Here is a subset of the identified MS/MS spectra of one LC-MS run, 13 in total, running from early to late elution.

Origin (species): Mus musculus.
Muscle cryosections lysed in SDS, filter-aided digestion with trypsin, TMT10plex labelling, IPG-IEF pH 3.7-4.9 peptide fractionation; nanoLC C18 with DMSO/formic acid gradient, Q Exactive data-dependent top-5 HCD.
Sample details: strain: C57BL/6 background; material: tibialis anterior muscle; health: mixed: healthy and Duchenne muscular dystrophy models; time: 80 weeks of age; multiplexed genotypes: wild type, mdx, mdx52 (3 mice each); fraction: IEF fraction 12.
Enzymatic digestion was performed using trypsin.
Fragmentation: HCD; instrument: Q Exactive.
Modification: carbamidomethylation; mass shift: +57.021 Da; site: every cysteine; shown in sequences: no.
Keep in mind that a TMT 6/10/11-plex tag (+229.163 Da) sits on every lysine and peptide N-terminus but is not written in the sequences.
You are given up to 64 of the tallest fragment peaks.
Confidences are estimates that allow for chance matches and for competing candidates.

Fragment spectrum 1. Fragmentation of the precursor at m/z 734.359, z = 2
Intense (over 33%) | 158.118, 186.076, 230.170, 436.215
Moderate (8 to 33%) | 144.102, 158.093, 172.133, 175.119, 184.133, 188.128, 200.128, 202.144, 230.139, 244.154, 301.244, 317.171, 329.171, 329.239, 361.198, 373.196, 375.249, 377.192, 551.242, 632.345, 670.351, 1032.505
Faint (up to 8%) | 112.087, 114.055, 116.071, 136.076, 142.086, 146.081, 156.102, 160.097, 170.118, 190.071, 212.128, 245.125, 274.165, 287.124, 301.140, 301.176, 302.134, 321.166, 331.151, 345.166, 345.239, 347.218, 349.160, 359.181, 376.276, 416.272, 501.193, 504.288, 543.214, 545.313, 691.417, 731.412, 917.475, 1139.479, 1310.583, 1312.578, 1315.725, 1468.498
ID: VSESVADDSSSR (0.99)
Formula: C55[13C]4H99N16[15N]O26
Cleavages seen: 8 of 11
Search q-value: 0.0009
Order not shown by the fragments: A6-D7
Interpreted peaks: 175.119 (y1 +R) | 436.215 (y4 +SSS) | 551.242 (y5 +D) | 1139.479 (y11) | 329.239 (b1 +V) | 416.272 (b2 +S) | 545.313 (b3 +E) | 632.345 (b4 +S) | 731.412 (b5 +V) | 917.475 (b7 +AD) | 1032.505 (b8 +D) | 158.093 (y1-NH3) | 245.125 (y2-NH3) | 301.244 (a1) | 112.087 (imm. R-NH3) | 230.170 (cleaved tag)

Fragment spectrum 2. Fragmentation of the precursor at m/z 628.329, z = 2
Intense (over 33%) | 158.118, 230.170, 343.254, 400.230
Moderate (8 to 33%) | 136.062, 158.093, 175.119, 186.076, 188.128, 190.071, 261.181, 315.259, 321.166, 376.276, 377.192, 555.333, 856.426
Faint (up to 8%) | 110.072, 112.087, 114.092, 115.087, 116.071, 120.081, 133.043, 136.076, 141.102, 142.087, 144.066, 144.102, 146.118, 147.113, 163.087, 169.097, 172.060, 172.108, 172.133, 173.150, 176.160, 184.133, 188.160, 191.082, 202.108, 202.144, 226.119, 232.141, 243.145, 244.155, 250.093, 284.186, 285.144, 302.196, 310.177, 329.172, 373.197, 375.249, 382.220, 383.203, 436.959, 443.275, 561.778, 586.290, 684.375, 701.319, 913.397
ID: LPDEGDPAGR (0.98)
Formula: C50[13C]4H87N14[15N]O19
Cleavages seen: 6 of 9
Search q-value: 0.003
Order not shown by the fragments: P2-D3, G5-D6, P7-A8
Interpreted peaks: 175.119 (y1 +R) | 232.141 (y2 +G) | 400.230 (y4 +PA) | 701.319 (y7 +EGD) | 913.397 (y9 +PD) | 343.254 (b1 +L) | 555.333 (b3 +PD) | 684.375 (b4 +E) | 856.426 (b6 +GD) | 158.093 (y1-NH3) | 382.220 (y4-H2O) | 383.203 (y4-NH3) | 315.259 (a1) | 226.119 (int PAG) | 112.087 (imm. R-NH3) | 230.170 (cleaved tag)

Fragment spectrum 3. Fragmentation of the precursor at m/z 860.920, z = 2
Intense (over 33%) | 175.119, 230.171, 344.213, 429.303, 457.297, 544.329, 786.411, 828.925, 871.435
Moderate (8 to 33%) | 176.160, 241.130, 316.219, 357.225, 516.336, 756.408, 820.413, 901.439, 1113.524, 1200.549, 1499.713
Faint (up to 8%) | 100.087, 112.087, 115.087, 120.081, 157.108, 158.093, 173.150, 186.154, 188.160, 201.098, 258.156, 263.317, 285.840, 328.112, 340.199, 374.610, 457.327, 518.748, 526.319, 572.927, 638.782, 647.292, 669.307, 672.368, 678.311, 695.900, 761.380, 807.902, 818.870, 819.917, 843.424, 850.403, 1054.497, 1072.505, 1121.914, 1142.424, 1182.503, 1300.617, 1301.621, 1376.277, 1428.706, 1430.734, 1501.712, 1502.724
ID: NLSPDDGGSVEVM(ox)R (0.98)
Formula: C67[13C]4H118N19[15N]O27S
Cleavages seen: 8 of 13
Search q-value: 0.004
Order not shown by the fragments: P4-D5, G7-S9, V10-E11, V12-M13
Interpreted peaks: 175.119 (y1 +R) | 850.403 (y8) | 344.213 (b1 +N) | 457.297 (b2 +L) | 544.329 (b3 +S) | 756.408 (b5 +PD) | 871.435 (b6 +D) | 1072.505 (b9 +GGS) | 1300.617 (b11 +VE) | 157.108 (y1-H2O) | 158.093 (y1-NH3) | 258.156 (y2-CH4SO) | 357.225 (y3-CH4SO) | 672.368 (y6-CH4SO) | 786.411 (y8-CH4SO) | 901.439 (y9-CH4SO) | 1113.524 (y11-CH4SO) | 1200.549 (y12-CH4SO) | 526.319 (b3-H2O) | 1054.497 (b9-H2O) | 316.219 (a1) | 429.303 (a2) | 516.336 (a3) | 828.925 (precursor-CH4SO^2) | 328.112 (int PDD) | 112.087 (imm. R-NH3) | 230.171 (cleaved tag) | 1301.621 (b11 13C)

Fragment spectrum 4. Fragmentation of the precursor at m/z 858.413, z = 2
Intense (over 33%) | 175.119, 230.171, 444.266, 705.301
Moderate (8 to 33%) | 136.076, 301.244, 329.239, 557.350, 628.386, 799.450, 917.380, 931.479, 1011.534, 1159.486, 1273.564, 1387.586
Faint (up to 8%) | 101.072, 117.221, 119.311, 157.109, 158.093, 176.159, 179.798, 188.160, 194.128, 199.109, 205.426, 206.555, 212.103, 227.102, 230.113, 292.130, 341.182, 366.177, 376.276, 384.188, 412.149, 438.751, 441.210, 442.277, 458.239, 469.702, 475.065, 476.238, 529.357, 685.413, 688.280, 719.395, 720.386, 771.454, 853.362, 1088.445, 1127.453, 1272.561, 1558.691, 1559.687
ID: VDLAGNPDCSGPER (0.99)
Formula: C67[13C]4H115N20[15N]O26S
Cleavages seen: 9 of 13
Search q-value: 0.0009
Order not shown by the fragments: P7-D8, C9-S10, G11-E13
Interpreted peaks: 175.119 (y1 +R) | 458.239 (y4 +GPE) | 705.301 (y6 +CS) | 917.380 (y8 +PD) | 1088.445 (y10 +GN) | 1159.486 (y11 +A) | 1272.561 (y12 +L) | 1387.586 (y13 +D) | 329.239 (b1 +V) | 444.266 (b2 +D) | 557.350 (b3 +L) | 628.386 (b4 +A) | 685.413 (b5 +G) | 799.450 (b6 +N) | 1011.534 (b8 +PD) | 157.109 (y1-H2O) | 158.093 (y1-NH3) | 384.188 (y3-NH3) | 441.210 (y4-NH3) | 688.280 (y6-NH3) | 301.244 (a1) | 529.357 (a3) | 771.454 (a6) | 199.109 (int PE-CO) | 212.103 (int NP) | 227.102 (int PE) | 230.171 (cleaved tag)

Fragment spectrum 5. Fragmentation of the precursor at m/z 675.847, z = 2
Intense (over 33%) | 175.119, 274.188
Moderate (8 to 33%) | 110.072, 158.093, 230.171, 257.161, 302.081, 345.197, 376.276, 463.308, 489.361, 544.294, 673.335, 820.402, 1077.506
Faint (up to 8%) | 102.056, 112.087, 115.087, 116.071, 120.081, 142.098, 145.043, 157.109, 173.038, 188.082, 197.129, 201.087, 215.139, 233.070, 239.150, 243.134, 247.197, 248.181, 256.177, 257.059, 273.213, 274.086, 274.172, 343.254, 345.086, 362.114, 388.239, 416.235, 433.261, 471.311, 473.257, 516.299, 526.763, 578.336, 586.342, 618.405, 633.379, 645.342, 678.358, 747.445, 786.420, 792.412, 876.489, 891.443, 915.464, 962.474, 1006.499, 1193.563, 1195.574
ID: DAQEFAADVR (0.99)
Formula: C55[13C]4H92N15[15N]O20
Cleavages seen: 9 of 9
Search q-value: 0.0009
Order not shown by the fragments: none
Interpreted peaks: 175.119 (y1 +R) | 274.188 (y2 +V) | 678.358 (y6) | 1006.499 (y9 +AQE) | 345.197 (b1 +D) | 416.235 (b2 +A) | 544.294 (b3 +Q) | 673.335 (b4 +E) | 820.402 (b5 +F) | 891.443 (b6 +A) | 962.474 (b7 +A) | 1077.506 (b8 +D) | 157.109 (y1-H2O) | 158.093 (y1-NH3) | 256.177 (y2-H2O) | 257.161 (y2-NH3) | 388.239 (a2) | 516.299 (a3) | 645.342 (a4) | 792.412 (a5) | 102.056 (imm. E) | 112.087 (imm. R-NH3) | 120.081 (imm. F) | 230.171 (cleaved tag)

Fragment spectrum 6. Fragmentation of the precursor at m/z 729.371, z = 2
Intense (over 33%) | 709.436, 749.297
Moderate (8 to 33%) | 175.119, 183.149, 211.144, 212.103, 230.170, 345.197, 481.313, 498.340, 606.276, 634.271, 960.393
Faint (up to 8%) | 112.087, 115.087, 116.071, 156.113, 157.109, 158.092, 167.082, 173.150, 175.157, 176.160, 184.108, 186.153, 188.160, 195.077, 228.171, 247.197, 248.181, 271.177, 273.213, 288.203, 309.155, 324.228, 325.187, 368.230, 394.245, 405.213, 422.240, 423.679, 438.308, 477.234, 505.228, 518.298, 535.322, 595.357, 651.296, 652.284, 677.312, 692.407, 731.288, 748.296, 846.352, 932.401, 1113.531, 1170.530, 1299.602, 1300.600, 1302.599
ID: DCEDPNPLIR (0.99)
Formula: C58[13C]4H101N16[15N]O21S
Cleavages seen: 8 of 9
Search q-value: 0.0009
Order not shown by the fragments: P7-L8
Interpreted peaks: 175.119 (y1 +R) | 288.203 (y2 +I) | 498.340 (y4 +PL) | 709.436 (y6 +PN) | 1113.531 (y9 +CED) | 345.197 (b1 +D) | 505.228 (b2 +C) | 634.271 (b3 +E) | 749.297 (b4 +D) | 846.352 (b5 +P) | 960.393 (b6 +N) | 1170.530 (b8 +PL) | 157.109 (y1-H2O) | 158.092 (y1-NH3) | 271.177 (y2-NH3) | 481.313 (y4-NH3) | 595.357 (y5-NH3) | 692.407 (y6-NH3) | 731.288 (b4-H2O) | 477.234 (a2) | 606.276 (a3) | 932.401 (a6) | 183.149 (int PL-CO) | 184.108 (int PN-CO) | 211.144 (int PL) | 212.103 (int PN) | 309.155 (int PNP) | 324.228 (int PLI) | 325.187 (int NPL) | 422.240 (int PNPL) | 535.322 (int PNPLI) | 112.087 (imm. R-NH3) | 230.170 (cleaved tag)

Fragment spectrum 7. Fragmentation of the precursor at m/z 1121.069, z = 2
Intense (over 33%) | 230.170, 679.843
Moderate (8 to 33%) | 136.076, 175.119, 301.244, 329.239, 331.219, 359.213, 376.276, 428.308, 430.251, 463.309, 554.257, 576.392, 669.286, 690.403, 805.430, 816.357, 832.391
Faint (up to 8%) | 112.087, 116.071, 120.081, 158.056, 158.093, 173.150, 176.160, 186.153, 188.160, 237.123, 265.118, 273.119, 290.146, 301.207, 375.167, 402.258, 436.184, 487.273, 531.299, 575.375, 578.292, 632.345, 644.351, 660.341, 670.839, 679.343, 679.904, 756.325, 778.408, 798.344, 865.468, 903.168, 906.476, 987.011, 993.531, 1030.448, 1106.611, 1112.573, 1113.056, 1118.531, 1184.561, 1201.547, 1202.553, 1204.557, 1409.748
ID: EATEGDTTTLQCELSK (0.99)
Formula: C87[13C]8H159N21[15N]2O36S
Cleavages seen: 11 of 15
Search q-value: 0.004
Order not shown by the fragments: G5-D6, C12-E13
Interpreted peaks: 376.276 (y1 +K) | 463.309 (y2 +S) | 576.392 (y3 +L) | 865.468 (y5 +CE) | 993.531 (y6 +Q) | 1106.611 (y7 +L) | 1409.748 (y10 +TTT) | 359.213 (b1 +E) | 430.251 (b2 +A) | 531.299 (b3 +T) | 660.341 (b4 +E) | 832.391 (b6 +GD) | 331.219 (a1) | 402.258 (a2) | 632.345 (a4) | 230.170 (cleaved tag)

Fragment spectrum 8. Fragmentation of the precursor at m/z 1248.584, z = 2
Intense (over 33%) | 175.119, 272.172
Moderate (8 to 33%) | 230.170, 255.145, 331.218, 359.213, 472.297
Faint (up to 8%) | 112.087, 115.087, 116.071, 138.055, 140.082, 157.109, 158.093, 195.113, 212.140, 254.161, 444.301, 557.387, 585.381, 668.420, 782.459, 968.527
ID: ELLM(ox)NADVICCTCVGAGDPR (0.90)
Formula: C98[13C]4H171N28[15N]O35S4
Cleavages seen: 5 of 19
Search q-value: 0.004
Order not shown by the fragments: M4-D18
Interpreted peaks: 175.119 (y1 +R) | 272.172 (y2 +P) | 359.213 (b1 +E) | 472.297 (b2 +L) | 585.381 (b3 +L) | 157.109 (y1-H2O) | 158.093 (y1-NH3) | 254.161 (y2-H2O) | 255.145 (y2-NH3) | 668.420 (b4-CH4SO) | 782.459 (b5-CH4SO) | 968.527 (b7-CH4SO) | 331.218 (a1) | 444.301 (a2) | 557.387 (a3) | 112.087 (imm. R-NH3) | 230.170 (cleaved tag)

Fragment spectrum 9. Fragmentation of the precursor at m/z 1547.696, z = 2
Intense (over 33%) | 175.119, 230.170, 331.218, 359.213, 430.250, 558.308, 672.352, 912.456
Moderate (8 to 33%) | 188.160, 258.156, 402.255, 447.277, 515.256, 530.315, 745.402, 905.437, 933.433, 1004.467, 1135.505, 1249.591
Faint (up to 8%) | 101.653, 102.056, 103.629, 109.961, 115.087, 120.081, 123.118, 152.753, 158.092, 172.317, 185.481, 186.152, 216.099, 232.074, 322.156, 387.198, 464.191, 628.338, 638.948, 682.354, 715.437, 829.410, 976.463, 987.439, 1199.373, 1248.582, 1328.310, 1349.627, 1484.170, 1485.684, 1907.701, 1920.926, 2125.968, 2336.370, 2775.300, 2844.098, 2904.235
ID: EAQNTCAMLTTFNEVDM(ox)SNIQEM(ox)R (0.90)
Formula: C122[13C]4H205N34[15N]O47S4
Cleavages seen: 11 of 23
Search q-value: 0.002
Order not shown by the fragments: T5-C6, T11-E22
Interpreted peaks: 175.119 (y1 +R) | 322.156 (y2 +M(ox)) | 359.213 (b1 +E) | 430.250 (b2 +A) | 558.308 (b3 +Q) | 672.352 (b4 +N) | 933.433 (b6 +TC) | 1004.467 (b7 +A) | 1135.505 (b8 +M) | 1248.582 (b9 +L) | 1349.627 (b10 +T) | 158.092 (y1-NH3) | 258.156 (y2-CH4SO) | 387.198 (y3-CH4SO) | 515.256 (y4-CH4SO) | 628.338 (y5-CH4SO) | 987.439 (b7-NH3) | 331.218 (a1) | 402.255 (a2) | 530.315 (a3) | 905.437 (a6) | 216.099 (int NT) | 232.074 (int CA) | 102.056 (imm. E) | 120.081 (imm. F) | 230.170 (cleaved tag)

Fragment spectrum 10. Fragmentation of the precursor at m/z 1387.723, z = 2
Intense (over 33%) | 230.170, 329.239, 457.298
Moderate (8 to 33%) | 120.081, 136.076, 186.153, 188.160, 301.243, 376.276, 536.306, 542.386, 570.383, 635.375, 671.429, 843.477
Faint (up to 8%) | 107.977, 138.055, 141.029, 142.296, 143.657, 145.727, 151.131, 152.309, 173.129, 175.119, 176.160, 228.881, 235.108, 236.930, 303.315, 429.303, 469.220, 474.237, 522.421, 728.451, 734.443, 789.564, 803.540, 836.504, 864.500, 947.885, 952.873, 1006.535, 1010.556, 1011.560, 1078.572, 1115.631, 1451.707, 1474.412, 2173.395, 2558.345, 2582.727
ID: VQITGDYASGVTVEDFEVVCK (0.99)
Formula: C117[13C]8H198N26[15N]2O40S
Cleavages seen: 12 of 20
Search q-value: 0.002
Order not shown by the fragments: A8-D15, F16-E17
Interpreted peaks: 376.276 (y1 +K) | 536.306 (y2 +C) | 635.375 (y3 +V) | 734.443 (y4 +V) | 1010.556 (y6 +FE) | 329.239 (b1 +V) | 457.298 (b2 +Q) | 570.383 (b3 +I) | 671.429 (b4 +T) | 728.451 (b5 +G) | 843.477 (b6 +D) | 1006.535 (b7 +Y) | 301.243 (a1) | 429.303 (a2) | 542.386 (a3) | 235.108 (int YA) | 120.081 (imm. F) | 136.076 (imm. Y) | 230.170 (cleaved tag)

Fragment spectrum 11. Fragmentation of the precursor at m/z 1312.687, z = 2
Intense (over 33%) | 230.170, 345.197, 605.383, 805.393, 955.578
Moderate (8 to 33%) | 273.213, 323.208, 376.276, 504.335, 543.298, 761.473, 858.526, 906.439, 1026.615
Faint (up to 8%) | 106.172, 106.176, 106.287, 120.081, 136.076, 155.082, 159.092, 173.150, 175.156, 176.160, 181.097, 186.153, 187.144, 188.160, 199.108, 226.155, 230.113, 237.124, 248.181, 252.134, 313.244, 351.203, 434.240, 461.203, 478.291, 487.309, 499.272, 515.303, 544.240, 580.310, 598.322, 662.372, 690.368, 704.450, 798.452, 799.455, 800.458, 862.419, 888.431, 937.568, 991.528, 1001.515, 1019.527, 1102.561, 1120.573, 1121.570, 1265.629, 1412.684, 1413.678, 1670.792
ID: DPTFDTITYEWAPPGVTQK (0.99)
Formula: C116[13C]8H184N24[15N]2O36
Cleavages seen: 16 of 18
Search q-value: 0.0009
Order not shown by the fragments: P2-T3, Y9-E10
Interpreted peaks: 376.276 (y1 +K) | 504.335 (y2 +Q) | 605.383 (y3 +T) | 704.450 (y4 +V) | 761.473 (y5 +G) | 858.526 (y6 +P) | 955.578 (y7 +P) | 1026.615 (y8 +A) | 345.197 (b1 +D) | 543.298 (b3 +PT) | 690.368 (b4 +F) | 805.393 (b5 +D) | 906.439 (b6 +T) | 1019.527 (b7 +I) | 1120.573 (b8 +T) | 1412.684 (b10 +YE) | 487.309 (y2-NH3) | 937.568 (y7-H2O) | 662.372 (y10-H2O^2) | 888.431 (b6-H2O) | 1001.515 (b7-H2O) | 1102.561 (b8-H2O) | 1265.629 (b9-H2O) | 515.303 (a3) | 991.528 (a7) | 155.082 (int PG) | 181.097 (int PT-H2O) | 199.108 (int PT) | 230.113 (int TQ) | 252.134 (int PPG) | 351.203 (int PPGV) | 461.203 (int PTFD) | 580.310 (int PPGVTQ) | 120.081 (imm. F) | 136.076 (imm. Y) | 159.092 (imm. W) | 230.170 (cleaved tag) | 1413.678 (b10 13C)

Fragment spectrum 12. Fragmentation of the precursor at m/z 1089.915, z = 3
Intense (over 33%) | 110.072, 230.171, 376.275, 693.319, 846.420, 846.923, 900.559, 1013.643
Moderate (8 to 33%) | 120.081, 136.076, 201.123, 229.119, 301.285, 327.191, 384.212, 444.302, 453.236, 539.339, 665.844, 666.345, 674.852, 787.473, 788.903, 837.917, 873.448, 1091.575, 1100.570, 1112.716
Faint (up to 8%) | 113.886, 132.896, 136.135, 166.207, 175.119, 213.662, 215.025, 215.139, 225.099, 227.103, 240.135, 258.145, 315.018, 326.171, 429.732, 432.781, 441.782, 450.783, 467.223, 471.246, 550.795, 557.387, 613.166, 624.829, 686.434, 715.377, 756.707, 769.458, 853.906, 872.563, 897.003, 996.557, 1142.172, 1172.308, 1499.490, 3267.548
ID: TLLETLLVHSLDTPLDIDIAGDPEYER (0.90)
Formula: C143[13C]4H236N33[15N]O49
Cleavages seen: 10 of 26
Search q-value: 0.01
Order not shown by the fragments: T1-L2, H9-D22, P23-E24, Y25-E26
Interpreted peaks: 175.119 (y1 +R) | 467.223 (y3 +YE) | 693.319 (y5 +PE) | 444.302 (b2 +TL) | 557.387 (b3 +L) | 686.434 (b4 +E) | 787.473 (b5 +T) | 900.559 (b6 +L) | 1013.643 (b7 +L) | 1112.716 (b8 +V) | 769.458 (b5-H2O) | 872.563 (a6) | 326.171 (int PLD) | 110.072 (imm. H) | 136.076 (imm. Y) | 230.171 (cleaved tag)

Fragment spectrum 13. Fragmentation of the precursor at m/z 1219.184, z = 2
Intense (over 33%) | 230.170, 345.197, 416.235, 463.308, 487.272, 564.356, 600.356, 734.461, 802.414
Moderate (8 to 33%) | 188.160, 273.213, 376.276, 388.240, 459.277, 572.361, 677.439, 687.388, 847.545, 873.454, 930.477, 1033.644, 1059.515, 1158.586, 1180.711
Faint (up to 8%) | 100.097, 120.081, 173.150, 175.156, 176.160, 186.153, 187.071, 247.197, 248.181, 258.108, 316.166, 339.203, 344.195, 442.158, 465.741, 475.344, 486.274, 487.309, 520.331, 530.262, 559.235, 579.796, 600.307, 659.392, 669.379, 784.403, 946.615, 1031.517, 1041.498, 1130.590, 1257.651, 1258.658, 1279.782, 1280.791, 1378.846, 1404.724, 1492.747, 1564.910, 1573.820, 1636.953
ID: DAALSDAGEVVFSVLGLTSK (0.99)
Formula: C103[13C]8H183N23[15N]2O35
Cleavages seen: 19 of 19
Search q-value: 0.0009
Order not shown by the fragments: none
Interpreted peaks: 376.276 (y1 +K) | 463.308 (y2 +S) | 564.356 (y3 +T) | 677.439 (y4 +L) | 734.461 (y5 +G) | 847.545 (y6 +L) | 946.615 (y7 +V) | 1033.644 (y8 +S) | 1180.711 (y9 +F) | 1279.782 (y10 +V) | 1378.846 (y11 +V) | 1564.910 (y13 +GE) | 345.197 (b1 +D) | 416.235 (b2 +A) | 487.272 (b3 +A) | 600.356 (b4 +L) | 687.388 (b5 +S) | 802.414 (b6 +D) | 873.454 (b7 +A) | 930.477 (b8 +G) | 1059.515 (b9 +E) | 1158.586 (b10 +V) | 1257.651 (b11 +V) | 1404.724 (b12 +F) | 669.379 (b5-H2O) | 784.403 (b6-H2O) | 1041.498 (b9-H2O) | 388.240 (a2) | 459.277 (a3) | 572.361 (a4) | 659.392 (a5) | 1031.517 (a9) | 1130.590 (a10) | 187.071 (int DA) | 258.108 (int AGE) | 120.081 (imm. F) | 230.170 (cleaved tag) | 1258.658 (b11 13C) | 1280.791 (y10 13C)